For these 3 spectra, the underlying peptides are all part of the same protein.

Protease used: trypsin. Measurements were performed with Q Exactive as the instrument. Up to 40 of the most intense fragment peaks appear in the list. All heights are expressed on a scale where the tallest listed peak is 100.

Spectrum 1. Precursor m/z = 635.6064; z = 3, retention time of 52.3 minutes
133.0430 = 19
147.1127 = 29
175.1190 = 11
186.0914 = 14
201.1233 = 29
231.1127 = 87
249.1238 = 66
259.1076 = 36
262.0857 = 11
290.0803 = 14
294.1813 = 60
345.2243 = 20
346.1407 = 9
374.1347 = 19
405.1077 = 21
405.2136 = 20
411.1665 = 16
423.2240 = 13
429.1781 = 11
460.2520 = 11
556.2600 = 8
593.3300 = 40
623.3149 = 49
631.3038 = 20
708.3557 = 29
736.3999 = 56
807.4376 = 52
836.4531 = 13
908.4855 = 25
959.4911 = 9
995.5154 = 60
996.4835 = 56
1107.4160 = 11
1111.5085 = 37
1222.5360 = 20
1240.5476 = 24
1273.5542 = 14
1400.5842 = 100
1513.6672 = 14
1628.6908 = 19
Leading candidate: EFDLC[+57.0215]EDC[+57.0215]KDGIEFK
Est. probability: 99%
Ions assigned:
y11 1400.5842
a2 249.1238
y2 294.1813
y8 996.4835
y5 593.3300
y9 1111.5085
b2-H2O 259.1076
y1 147.1127
y6 708.3557
y10 1240.5476
internal-C[+57.0215]ED 405.1077
y10-H2O 1222.5360
y3-H2O 405.2136
y13 1628.6908
b3-H2O 374.1347
Imm-C(cam) 133.0430
internal-C[+57.0215]E 290.0803
y12 1513.6672
y7 836.4531
y3 423.2240
internal-C[+57.0215]E-CO 262.0857
y9++ 556.2600
Probable co-eluting peptide: EFSTALYDVAR [z=2] - y1 175.1190, y3 345.2243, y4 460.2520, y5 623.3149, y6 736.3999, y7 807.4376, y8 908.4855, y9 995.5154

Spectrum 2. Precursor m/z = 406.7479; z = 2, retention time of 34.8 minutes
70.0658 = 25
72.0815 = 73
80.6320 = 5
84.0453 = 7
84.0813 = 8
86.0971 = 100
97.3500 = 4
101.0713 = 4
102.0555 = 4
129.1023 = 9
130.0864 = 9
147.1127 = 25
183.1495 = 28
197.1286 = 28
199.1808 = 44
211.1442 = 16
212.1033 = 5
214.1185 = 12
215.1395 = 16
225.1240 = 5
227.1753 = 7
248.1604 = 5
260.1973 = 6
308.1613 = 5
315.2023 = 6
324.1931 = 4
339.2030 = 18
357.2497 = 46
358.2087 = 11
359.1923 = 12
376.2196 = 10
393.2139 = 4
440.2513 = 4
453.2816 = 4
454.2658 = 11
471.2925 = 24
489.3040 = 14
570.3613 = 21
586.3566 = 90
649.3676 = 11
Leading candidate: ELVNPIK
Est. probability: 99%
Ions assigned:
Imm-L/I 86.0971
Imm-V 72.0815
y3 357.2497
internal-PI-CO 183.1495
Imm-P 70.0658
y1 147.1127
y4 471.2925
y5 570.3613
a2 215.1395
internal-PI 211.1442
internal-VN 214.1185
y4-NH3 454.2658
y1-NH3 130.0864
y1-H2O 129.1023
Imm-K-NH3 84.0813
Imm-E-H2O 84.0453
y2 260.1973
internal-NP 212.1033
b2-H2O 225.1240
b3-H2O 324.1931
a1 102.0555
y4-H2O 453.2816

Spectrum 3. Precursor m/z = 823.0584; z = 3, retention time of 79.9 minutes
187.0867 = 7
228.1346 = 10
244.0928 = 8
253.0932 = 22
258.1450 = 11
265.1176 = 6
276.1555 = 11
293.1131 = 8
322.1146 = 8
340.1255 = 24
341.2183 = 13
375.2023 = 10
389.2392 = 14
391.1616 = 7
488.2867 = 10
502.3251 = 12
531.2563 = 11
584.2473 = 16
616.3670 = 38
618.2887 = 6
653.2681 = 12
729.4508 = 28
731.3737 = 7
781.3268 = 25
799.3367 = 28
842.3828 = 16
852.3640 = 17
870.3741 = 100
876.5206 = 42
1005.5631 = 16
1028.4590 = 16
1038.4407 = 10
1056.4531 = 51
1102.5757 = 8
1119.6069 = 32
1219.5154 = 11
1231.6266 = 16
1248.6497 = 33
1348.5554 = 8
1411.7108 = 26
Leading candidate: DHSPFSQAWYENEFINLIEK
Est. probability: 99%
Ions assigned:
b8 870.3741
b9 1056.4531
y7 876.5206
y5 616.3670
y10 1248.6497
y9 1119.6069
y6 729.4508
b7 799.3367
y11 1411.7108
b7-H2O 781.3268
b3 340.1255
b2 253.0932
b8-H2O 852.3640
b5 584.2473
y10-NH3 1231.6266
a9 1028.4590
y8 1005.5631
a8 842.3828
y3 389.2392
internal-INL 341.2183
b6-H2O 653.2681
y4 502.3251
y2-H2O 258.1450
b10 1219.5154
internal-PFSQA 531.2563
y2 276.1555
internal-FIN 375.2023
b9-H2O 1038.4407
internal-IN 228.1346
internal-FINL 488.2867
internal-YE 293.1131
internal-EN 244.0928
y9-NH3 1102.5757
b11 1348.5554
b3-H2O 322.1146
internal-NEF 391.1616
internal-YE-CO 265.1176

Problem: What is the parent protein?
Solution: Uncharacterized protein (FUT82_16430, A0A0B7GTY8, Treponema phagedenis).

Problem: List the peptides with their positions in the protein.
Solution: ELVNPIK (12-18), EFDLCEDCKDGIEFK (27-41), DHSPFSQAWYENEFINLIEK (48-67).

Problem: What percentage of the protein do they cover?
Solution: 57% of the sequence (42 out of 74 residues).